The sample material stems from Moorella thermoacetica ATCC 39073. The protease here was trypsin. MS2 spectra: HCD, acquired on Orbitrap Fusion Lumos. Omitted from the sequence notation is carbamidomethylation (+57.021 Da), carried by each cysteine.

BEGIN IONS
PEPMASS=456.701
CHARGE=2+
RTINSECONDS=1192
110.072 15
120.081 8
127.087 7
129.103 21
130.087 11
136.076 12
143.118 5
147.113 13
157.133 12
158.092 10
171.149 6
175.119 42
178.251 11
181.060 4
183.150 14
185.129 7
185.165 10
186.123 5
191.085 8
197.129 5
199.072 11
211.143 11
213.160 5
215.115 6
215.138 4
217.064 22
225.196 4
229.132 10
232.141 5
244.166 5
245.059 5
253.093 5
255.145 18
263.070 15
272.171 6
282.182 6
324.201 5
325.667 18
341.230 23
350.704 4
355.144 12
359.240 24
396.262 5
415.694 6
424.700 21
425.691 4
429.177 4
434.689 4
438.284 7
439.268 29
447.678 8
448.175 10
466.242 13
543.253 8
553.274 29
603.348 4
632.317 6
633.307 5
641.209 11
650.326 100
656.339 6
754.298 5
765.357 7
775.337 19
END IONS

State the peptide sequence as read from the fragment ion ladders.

From precursor m/z 456.701 and charge 2+, the neutral mass comes to 911.387 Da.

Starting from water plus a proton (19.018), the y series reads from the C-terminus:
y1 175.119: +156.101 = R
y2 232.141: +57.022 = G
y4 466.242: +234.101 = a gap that fits A + Y, or F + S, or H + P (order open)
y5 553.274: +87.032 = S
y6 650.326: +97.052 = P
y7 765.357: +115.031 = D
Mass difference, last y ion to MH+: 147.04 = M(+15.99)

Putting the steps together: M[+15.9949]DPS<234.101>GR. This is not a full sequence.

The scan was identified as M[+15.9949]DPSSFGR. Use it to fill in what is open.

SF accounts for the 234.101 gap (calc. 234.100).
The whole peptide comes to 911.381 Da, against 911.387 measured.

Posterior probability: 90%
Assigned peaks: {"y1": 175.119, "y2": 232.141, "y4": 466.242, "y5": 553.274, "y6": 650.326, "y6²⁺": 325.667, "y7": 765.357, "b2": 263.070, "y1-NH3": 158.092, "y2-NH3": 215.115, "y6-H2O": 632.317, "b2-CH4SO": 199.072, "b2-H2O": 245.059, "p-CH4SO²⁺": 424.700, "immonium F": 120.081}